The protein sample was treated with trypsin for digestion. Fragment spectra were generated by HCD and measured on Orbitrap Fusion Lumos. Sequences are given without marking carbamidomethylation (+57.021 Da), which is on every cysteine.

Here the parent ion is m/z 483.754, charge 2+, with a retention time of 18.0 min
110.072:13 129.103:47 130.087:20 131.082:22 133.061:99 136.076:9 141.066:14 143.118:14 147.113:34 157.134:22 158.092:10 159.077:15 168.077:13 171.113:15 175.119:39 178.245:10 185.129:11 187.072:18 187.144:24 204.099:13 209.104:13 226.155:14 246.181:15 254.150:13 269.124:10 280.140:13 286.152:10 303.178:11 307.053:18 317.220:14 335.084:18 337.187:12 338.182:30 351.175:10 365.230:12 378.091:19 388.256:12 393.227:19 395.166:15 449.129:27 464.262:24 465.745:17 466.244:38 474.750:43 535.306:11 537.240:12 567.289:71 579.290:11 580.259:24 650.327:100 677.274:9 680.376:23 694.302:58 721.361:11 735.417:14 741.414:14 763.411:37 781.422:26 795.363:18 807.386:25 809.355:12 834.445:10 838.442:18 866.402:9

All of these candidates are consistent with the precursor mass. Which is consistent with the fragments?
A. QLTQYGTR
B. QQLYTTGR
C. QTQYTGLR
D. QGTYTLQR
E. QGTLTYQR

QGTLTYQR, labeled E.

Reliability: very strong, 99%
Fragment annotation: imm Y 136.076; a2 158.092; b2-H2O 168.077; y1 175.119; b3-H2O 269.124; y2-NH3 286.152; y2 303.178; y3 466.244; p-H2O²⁺ 474.750; y4 567.289; y5 680.376; y6-H2O 763.411; y6 781.422; y7 838.442